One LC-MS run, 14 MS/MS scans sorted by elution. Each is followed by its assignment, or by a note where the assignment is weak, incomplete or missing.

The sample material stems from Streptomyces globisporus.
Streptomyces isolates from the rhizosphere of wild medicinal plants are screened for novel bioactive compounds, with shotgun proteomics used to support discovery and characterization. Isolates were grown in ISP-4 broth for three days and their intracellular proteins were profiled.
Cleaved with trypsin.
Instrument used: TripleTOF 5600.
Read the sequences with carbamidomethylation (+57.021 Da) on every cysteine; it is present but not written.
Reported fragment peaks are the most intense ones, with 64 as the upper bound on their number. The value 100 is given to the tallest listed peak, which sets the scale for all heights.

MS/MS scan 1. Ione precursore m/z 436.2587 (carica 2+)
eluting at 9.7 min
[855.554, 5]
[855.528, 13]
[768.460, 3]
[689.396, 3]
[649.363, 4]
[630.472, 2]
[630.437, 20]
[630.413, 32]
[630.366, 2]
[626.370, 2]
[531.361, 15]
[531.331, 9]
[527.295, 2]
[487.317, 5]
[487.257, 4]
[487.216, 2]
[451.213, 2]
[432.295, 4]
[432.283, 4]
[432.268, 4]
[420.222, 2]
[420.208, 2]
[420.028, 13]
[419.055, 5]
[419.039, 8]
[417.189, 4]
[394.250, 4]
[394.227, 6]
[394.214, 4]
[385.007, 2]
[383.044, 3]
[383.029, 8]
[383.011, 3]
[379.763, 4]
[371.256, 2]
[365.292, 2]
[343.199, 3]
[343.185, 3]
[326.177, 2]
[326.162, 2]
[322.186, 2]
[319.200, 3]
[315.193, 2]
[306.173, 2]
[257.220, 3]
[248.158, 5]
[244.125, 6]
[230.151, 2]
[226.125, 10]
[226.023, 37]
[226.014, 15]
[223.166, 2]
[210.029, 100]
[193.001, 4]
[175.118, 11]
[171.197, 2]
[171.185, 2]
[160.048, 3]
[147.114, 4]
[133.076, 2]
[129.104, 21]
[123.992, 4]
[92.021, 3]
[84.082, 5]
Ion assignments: no ion series assigned
Likeliest peptide: unknown

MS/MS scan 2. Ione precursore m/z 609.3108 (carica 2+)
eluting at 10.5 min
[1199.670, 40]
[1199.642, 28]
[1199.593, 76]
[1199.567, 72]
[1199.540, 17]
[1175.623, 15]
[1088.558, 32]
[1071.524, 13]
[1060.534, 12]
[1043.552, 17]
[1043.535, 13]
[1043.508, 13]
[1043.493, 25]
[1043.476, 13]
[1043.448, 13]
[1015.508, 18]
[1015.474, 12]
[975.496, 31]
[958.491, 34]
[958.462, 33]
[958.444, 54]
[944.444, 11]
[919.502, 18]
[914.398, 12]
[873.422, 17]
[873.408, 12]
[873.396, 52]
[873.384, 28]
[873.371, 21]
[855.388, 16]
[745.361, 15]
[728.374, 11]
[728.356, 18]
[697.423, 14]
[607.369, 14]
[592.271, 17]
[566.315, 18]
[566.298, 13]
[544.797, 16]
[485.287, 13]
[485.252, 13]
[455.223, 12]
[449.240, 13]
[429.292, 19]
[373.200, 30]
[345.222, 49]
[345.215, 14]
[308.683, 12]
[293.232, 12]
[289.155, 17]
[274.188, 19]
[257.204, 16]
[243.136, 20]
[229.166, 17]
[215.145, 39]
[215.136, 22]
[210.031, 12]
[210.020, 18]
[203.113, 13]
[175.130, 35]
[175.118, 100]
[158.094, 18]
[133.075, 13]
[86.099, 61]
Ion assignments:
y1 +R: 175.118
y2 +V: 274.188
y3 +A: 345.222
y5(2+) +RD: 308.683
y6(2+) +E: 373.200
y8 +TE: 975.496
y9 +L: 1088.558
y9(2+): 544.797
b2 +EL: 243.136
b7: 873.396
b8 +A: 944.444
b9 +V: 1043.493
y1-NH3: 158.094
y6-NH3: 728.374
y8-NH3: 958.462
y9-NH3: 1071.524
b7-H2O: 855.388
a2: 215.136
a9: 1015.508
imm L/I: 86.099
Likeliest peptide: ELTEERDAVR
Confidence in the match: 90%
Modifications: none
Molecular formula: C49H84N16O20
Calculated monoisotopic mass: 1216.6048 Da

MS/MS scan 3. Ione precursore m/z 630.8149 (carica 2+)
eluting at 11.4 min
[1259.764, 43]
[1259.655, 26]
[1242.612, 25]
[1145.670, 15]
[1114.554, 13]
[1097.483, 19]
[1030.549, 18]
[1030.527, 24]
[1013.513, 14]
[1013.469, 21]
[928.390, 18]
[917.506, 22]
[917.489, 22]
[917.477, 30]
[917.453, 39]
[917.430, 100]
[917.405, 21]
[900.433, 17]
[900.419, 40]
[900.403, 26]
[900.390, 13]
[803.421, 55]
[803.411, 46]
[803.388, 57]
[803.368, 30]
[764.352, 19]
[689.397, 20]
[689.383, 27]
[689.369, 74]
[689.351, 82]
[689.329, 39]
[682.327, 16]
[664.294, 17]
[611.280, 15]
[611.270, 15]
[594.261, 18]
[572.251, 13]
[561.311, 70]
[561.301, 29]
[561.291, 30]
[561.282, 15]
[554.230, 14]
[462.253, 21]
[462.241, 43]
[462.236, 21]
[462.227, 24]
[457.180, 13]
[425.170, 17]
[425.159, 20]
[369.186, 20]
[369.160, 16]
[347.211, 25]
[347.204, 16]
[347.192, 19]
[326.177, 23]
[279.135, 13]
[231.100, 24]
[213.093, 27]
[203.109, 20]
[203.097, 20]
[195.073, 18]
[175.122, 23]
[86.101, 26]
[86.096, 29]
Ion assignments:
y1 +R: 175.122
y3 +TA: 347.204
y4 +D: 462.227
y5 +V: 561.301
y7 +GA: 689.351
y8 +N: 803.411
y9 +N: 917.453
y10 +L: 1030.527
b2 +ET: 231.100
y9-NH3: 900.419
y10-NH3: 1013.513
y11-NH3: 1114.554
b3-H2O: 326.177
b6-H2O: 611.280
b7-H2O: 682.327
imm L/I: 86.096
Likeliest peptide: ETLNNGAVDTAR
Confidence in the match: 98%
Modifications: none
Molecular formula: C50H85N17O21
Calculated monoisotopic mass: 1259.6106 Da

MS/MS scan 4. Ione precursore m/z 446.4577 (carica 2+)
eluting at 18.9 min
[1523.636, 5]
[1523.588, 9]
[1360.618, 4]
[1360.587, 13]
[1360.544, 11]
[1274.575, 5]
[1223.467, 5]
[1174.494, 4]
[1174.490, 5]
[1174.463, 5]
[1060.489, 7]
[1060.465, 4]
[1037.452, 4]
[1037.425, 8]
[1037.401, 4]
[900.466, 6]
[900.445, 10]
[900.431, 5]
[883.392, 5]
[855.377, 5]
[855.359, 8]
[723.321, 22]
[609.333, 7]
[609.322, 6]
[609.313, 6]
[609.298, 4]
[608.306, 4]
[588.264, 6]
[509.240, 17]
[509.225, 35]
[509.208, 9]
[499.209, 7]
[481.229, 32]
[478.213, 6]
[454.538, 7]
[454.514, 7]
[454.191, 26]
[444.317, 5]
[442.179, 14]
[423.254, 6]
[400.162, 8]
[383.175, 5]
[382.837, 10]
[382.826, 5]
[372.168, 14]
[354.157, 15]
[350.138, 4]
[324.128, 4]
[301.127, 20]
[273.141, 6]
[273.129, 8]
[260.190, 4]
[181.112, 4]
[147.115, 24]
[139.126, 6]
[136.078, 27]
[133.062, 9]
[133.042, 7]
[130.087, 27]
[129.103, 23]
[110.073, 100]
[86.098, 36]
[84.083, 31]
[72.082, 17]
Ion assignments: no ion series assigned
Likeliest peptide: no reliable match

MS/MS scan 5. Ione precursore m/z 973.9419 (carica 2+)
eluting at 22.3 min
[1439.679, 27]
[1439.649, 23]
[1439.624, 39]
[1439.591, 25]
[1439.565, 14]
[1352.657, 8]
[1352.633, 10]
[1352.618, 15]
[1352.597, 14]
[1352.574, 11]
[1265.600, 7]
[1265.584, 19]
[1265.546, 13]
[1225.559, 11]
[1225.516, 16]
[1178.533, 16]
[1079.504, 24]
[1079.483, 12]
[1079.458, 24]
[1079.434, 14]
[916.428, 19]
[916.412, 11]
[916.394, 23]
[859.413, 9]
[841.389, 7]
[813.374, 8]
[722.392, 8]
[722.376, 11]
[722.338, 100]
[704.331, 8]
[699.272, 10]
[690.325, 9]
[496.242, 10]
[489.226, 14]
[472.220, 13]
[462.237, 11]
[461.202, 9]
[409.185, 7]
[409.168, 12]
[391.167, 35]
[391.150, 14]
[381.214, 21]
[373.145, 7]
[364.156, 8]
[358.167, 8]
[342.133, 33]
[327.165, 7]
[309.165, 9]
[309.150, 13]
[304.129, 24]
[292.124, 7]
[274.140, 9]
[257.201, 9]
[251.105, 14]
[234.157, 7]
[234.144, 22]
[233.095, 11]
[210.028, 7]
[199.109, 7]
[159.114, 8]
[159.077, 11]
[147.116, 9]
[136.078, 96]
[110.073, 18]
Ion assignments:
y2 +SK: 234.144
y3 +F: 381.214
y4 +D: 496.242
y6 +PE: 722.338
y8 +GH: 916.412
y9 +Y: 1079.483
y11 +SV: 1265.584
y12 +S: 1352.618
y13 +S: 1439.649
y15(2+) +SV: 813.374
b2 +GT: 159.077
b12: 1225.559
y6-H2O: 704.331
y7-H2O: 841.389
b3-H2O: 304.129
b4-H2O: 391.167
int. YS-H2O: 233.095
int. YS: 251.105
int. SVS: 274.140
int. PED: 342.133
imm H: 110.073
imm Y: 136.078
Likeliest peptide: GTYSVSSSVYGHPEDFSK
Confidence in the match: 99%
Modifications: none
Molecular formula: C86H123N21O31
Calculated monoisotopic mass: 1945.8694 Da

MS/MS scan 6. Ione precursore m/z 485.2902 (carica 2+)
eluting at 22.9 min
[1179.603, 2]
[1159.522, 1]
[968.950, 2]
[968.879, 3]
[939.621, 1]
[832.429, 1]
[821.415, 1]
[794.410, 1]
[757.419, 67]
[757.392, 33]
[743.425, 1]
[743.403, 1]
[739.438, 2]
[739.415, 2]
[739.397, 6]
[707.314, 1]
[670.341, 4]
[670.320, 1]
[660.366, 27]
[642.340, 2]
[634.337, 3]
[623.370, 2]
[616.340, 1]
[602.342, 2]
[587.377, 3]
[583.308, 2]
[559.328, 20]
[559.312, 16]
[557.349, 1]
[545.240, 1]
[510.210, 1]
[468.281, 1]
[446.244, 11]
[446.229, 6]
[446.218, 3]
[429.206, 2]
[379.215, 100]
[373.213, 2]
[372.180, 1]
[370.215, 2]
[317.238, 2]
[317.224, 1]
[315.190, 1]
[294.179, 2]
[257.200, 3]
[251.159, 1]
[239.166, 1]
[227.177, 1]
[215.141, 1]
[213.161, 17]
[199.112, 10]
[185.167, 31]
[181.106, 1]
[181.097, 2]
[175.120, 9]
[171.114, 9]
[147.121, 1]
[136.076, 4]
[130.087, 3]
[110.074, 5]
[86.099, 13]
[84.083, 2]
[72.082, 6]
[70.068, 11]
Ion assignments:
y1 +R: 175.120
y4 +GVD: 446.229
y5 +L: 559.312
y6 +T: 660.366
y7 +P: 757.419
y7(2+): 379.215
b2 +LV: 213.161
y4-NH3: 429.206
y7-H2O: 739.415
y7-H2O(2+): 370.215
a2: 185.167
int. LG: 171.114
int. PTLGV: 468.281
int. PTLGVD: 583.308
imm P: 70.068
imm V: 72.082
imm L/I: 86.099
Likeliest peptide: LVPTLGVDR
Confidence in the match: 85%
Other possibilities: none of these (15%)
Modifications: none
Molecular formula: C43H76N12O13
Calculated monoisotopic mass: 968.5655 Da

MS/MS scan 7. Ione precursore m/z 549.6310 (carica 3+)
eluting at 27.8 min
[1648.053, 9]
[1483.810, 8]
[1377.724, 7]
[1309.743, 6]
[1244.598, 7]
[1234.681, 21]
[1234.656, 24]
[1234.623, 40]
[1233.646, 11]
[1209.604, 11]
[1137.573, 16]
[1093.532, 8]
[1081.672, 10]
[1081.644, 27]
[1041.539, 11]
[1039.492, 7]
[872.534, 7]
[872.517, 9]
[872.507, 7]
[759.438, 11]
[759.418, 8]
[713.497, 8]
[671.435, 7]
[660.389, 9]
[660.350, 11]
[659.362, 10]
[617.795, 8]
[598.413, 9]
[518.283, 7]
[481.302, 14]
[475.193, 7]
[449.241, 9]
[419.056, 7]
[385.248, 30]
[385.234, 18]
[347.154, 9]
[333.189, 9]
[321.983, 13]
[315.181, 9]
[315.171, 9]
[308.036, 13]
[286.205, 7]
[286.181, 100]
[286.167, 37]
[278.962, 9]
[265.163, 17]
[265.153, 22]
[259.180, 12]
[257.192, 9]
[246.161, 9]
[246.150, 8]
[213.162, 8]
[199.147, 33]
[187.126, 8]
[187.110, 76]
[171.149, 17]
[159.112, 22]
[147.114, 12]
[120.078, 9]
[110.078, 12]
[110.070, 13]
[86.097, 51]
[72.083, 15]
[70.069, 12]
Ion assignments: no ion series assigned
Likeliest peptide: no reliable match

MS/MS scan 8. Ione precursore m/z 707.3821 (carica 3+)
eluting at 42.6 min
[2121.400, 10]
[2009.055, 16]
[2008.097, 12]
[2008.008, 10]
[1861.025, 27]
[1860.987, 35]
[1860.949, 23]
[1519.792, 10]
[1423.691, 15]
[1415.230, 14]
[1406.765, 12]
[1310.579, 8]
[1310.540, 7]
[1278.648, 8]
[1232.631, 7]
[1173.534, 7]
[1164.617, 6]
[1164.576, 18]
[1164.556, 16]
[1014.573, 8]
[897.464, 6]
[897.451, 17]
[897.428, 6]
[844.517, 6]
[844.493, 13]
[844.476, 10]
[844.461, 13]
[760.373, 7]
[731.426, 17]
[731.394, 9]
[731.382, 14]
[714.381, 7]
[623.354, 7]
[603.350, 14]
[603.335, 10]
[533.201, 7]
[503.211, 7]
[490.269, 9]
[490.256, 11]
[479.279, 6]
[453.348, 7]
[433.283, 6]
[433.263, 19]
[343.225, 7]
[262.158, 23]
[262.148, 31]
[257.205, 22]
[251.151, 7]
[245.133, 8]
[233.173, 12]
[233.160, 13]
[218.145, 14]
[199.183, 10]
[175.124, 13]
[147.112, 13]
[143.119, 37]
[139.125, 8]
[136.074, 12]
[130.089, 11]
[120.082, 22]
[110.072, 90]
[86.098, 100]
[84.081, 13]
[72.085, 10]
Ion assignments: no ion series assigned
Likeliest peptide: not identified
Seems to contain ions of: IFGSRPGTYGAGLLQLIDSR [z=3] - y5 603.350, y7 844.493, b12 1164.576, y13 1406.765, y18 1860.987

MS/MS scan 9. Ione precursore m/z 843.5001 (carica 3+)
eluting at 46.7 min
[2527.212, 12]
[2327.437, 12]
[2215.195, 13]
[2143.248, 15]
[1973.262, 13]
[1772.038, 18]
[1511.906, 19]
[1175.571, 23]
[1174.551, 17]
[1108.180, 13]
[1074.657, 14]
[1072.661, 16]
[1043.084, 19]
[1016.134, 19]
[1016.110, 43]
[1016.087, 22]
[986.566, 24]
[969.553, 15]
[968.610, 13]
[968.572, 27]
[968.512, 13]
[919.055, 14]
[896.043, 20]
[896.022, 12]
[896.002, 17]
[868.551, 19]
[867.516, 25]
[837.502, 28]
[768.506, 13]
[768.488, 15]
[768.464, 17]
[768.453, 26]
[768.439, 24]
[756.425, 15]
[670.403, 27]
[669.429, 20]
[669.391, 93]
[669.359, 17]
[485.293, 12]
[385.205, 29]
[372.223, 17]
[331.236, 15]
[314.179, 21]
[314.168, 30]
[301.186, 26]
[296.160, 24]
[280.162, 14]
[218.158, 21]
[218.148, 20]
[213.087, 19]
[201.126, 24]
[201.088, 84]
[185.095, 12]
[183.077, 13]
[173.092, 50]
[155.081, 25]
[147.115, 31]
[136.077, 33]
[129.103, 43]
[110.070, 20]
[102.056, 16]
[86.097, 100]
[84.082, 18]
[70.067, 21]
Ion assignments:
y1 +K: 147.115
y2 +A: 218.148
y3 +L: 331.236
y10: 1074.657
y16(2+): 868.551
y17(2+) +T: 919.055
y19(2+) +GH: 1016.110
y20(2+) +L: 1072.661
y21(2+) +A: 1108.180
b2 +EA: 201.088
b3 +L: 314.168
b4 +A: 385.205
b15(2+): 756.425
b19(2+): 986.566
b20(2+) +L: 1043.084
y1-H2O: 129.103
y2-NH3: 201.126
b2-H2O: 183.077
b3-H2O: 296.160
b13-H2O(2+): 669.391
b18-H2O(2+): 896.022
a1: 102.056
a2: 173.092
p-H2O(3+): 837.502
int. GP: 155.081
imm P: 70.067
imm K-NH3: 84.082
imm L/I: 86.097
imm H: 110.070
imm Y: 136.077
Likeliest peptide: EALALGHTPRPVLVGPVTYLLLAK
Confidence in the match: 99%
Modifications: none
Molecular formula: C119H198N30O30
Calculated monoisotopic mass: 2527.4890 Da
Probably mixed in: AEPDFSEKLELDLATVVPSIAGPK [z=3] - y3 301.186, y4 372.223, y8 768.464, y10 968.572

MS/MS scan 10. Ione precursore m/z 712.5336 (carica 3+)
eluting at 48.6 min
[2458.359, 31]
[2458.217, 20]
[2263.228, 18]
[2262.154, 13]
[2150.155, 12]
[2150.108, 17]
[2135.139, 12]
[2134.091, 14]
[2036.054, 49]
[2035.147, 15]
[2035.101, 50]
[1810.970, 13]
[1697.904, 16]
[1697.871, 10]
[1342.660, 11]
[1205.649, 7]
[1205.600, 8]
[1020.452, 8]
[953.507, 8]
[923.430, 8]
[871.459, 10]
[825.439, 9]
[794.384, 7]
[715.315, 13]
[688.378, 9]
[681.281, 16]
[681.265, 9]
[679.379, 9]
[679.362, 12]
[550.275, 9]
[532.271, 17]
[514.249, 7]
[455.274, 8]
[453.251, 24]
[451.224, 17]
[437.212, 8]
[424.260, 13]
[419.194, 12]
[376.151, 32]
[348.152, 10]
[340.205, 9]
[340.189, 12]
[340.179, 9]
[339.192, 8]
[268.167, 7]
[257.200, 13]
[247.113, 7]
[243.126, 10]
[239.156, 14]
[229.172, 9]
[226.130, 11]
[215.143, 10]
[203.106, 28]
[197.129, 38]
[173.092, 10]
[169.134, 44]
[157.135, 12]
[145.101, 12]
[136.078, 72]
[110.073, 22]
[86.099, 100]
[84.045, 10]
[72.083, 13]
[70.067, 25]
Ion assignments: no ion series assigned
Likeliest peptide: unknown

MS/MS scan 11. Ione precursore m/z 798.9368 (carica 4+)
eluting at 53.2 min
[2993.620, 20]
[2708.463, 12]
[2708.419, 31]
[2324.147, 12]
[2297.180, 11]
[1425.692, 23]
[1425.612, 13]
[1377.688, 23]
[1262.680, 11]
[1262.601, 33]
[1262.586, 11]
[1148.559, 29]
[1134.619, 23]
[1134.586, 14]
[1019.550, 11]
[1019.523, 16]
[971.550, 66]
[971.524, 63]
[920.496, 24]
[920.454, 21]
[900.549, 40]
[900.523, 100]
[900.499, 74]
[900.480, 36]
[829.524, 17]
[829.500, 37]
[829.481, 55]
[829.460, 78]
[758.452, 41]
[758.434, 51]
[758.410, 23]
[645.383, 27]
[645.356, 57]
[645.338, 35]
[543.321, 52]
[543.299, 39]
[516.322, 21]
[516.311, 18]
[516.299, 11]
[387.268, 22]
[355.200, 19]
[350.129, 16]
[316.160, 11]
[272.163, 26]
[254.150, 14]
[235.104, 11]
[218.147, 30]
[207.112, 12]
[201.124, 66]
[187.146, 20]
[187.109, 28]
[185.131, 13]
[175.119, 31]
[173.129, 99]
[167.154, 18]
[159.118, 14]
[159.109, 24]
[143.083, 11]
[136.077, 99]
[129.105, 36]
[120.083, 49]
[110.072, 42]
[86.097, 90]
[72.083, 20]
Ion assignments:
y2 +AK: 218.147
b2 +SL: 201.124
b3 +A: 272.163
b6 +TLG: 543.321
b3-H2O: 254.150
b4-H2O: 355.200
a2: 173.129
imm V: 72.083
imm L/I: 86.097
imm H: 110.072
Likeliest peptide: SLATLGTLLGLADRVDVSASCSLLHVPLDAK
Confidence in the match: 60%
Other possibilities: none of these (40%)

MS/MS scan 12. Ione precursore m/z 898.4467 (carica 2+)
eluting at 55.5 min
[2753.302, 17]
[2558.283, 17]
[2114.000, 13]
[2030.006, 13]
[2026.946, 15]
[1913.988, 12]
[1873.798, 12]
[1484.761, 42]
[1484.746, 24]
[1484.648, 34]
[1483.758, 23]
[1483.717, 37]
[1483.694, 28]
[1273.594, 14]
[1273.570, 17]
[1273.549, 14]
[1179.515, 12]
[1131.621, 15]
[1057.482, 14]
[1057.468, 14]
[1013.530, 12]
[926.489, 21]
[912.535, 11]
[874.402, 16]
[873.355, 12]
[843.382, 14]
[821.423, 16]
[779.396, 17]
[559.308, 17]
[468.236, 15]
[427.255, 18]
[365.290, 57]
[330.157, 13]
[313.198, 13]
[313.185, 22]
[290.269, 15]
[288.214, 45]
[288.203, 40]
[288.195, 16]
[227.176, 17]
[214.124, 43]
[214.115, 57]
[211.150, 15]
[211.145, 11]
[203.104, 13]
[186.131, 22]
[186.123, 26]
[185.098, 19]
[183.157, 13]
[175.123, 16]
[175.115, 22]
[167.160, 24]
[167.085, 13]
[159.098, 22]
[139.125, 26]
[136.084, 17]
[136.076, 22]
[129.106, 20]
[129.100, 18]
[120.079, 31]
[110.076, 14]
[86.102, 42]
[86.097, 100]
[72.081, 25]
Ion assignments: no ion series assigned
Likeliest peptide: none found

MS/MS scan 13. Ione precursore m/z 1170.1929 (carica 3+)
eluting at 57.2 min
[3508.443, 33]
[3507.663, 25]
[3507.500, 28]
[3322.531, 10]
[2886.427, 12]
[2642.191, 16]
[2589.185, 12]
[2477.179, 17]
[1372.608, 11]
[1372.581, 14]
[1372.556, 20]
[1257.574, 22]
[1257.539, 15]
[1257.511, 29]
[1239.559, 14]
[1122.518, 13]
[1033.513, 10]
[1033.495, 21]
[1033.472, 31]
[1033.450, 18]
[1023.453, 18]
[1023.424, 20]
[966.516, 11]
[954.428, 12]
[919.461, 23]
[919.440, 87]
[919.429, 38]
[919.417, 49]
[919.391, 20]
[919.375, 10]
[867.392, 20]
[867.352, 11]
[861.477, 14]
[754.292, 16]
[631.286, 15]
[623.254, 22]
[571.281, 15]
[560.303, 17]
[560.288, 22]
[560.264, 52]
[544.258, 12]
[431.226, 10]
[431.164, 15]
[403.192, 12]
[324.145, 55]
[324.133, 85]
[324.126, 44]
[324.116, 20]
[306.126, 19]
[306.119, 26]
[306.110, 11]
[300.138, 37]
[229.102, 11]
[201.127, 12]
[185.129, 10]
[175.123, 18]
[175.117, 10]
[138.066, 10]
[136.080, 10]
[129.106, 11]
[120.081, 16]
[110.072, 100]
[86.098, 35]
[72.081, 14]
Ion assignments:
y1 +R: 175.117
y4 +EQQ: 560.288
y7 +PFD: 919.429
y8 +N: 1033.472
y10 +SH: 1257.574
y11 +D: 1372.581
y23: 2642.191
y29: 3322.531
b3 +DAH: 324.133
b6 +PMA: 623.254
b7 +M: 754.292
b8 +L: 867.392
b9 +S: 954.428
y10-H2O: 1239.559
b3-H2O: 306.119
b10-H2O: 1023.453
b11-H2O: 1122.518
int. PMA: 300.138
imm V: 72.081
imm L/I: 86.098
imm H: 110.072
imm F: 120.081
Likeliest peptide: DAHPMAMLSSVVSALSTFYQDSHNPFDEQQR
Confidence in the match: 90%
Modifications: none
Molecular formula: C151H226N42O51S2
Calculated monoisotopic mass: 3507.5824 Da

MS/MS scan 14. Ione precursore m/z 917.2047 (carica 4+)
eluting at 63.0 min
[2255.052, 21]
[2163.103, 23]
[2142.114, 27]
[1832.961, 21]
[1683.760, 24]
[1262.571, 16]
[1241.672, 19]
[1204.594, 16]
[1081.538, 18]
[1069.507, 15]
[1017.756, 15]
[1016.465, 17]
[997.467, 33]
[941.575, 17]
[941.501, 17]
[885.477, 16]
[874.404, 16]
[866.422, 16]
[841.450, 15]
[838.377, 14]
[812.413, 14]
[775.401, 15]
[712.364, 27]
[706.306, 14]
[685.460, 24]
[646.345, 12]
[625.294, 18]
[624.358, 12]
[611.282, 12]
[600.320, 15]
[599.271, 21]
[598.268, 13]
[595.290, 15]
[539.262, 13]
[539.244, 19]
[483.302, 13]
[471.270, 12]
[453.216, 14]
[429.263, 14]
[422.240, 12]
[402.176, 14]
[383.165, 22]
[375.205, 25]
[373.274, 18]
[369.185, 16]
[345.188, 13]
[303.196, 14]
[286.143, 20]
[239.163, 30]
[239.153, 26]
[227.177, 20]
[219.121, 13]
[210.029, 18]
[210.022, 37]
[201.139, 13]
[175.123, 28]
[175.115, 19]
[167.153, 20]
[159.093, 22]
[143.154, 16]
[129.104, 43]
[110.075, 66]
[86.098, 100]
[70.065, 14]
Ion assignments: no ion series assigned
Likeliest peptide: no confident match